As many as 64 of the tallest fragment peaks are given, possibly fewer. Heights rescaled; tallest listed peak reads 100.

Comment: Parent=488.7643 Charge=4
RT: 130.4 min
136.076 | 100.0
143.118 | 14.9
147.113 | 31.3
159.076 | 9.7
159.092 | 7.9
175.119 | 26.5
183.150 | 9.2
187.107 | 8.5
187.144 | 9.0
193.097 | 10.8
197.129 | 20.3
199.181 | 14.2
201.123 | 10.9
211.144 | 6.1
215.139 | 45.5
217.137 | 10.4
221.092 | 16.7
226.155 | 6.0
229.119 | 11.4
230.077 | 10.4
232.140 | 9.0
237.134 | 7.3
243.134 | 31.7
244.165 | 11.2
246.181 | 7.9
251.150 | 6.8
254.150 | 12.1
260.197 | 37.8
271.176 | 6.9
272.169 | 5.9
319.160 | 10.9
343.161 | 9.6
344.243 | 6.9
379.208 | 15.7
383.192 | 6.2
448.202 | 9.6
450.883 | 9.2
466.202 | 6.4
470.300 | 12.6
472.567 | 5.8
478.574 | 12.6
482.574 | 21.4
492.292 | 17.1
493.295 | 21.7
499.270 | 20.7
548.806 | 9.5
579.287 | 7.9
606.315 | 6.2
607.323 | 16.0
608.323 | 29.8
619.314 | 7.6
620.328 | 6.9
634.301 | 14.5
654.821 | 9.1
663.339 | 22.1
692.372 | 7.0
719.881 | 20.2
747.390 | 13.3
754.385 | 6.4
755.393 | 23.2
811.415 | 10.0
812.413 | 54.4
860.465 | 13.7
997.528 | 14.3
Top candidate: GTIEILNDVHLIK[+58.0055]EGDK - 75%; something unlisted - 25%
Neutral mass: 1951.028 Da
Ions assigned: 147.113: y1; 159.076: b2; 244.165: a3; 254.150: b3-H2O; 319.160: y3; 343.161: int LND; 383.192: b4-H2O; 448.202: y4; 466.202: int NDVH; 499.270: y8^2; 548.806: y9^2; 606.315: y10^2; 634.301: y5; 654.821: y11-NH3^2; 663.339: y11^2; 719.881: y12^2; 747.390: y6; 860.465: y7; 997.528: y8

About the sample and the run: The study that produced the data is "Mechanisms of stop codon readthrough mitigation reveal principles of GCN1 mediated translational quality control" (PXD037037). The study's record names Caenorhabditis elegans and Homo sapiens. Cleaved with trypsin. The measurements used Q Exactive HF as the mass spectrometer and HCD for fragmentation.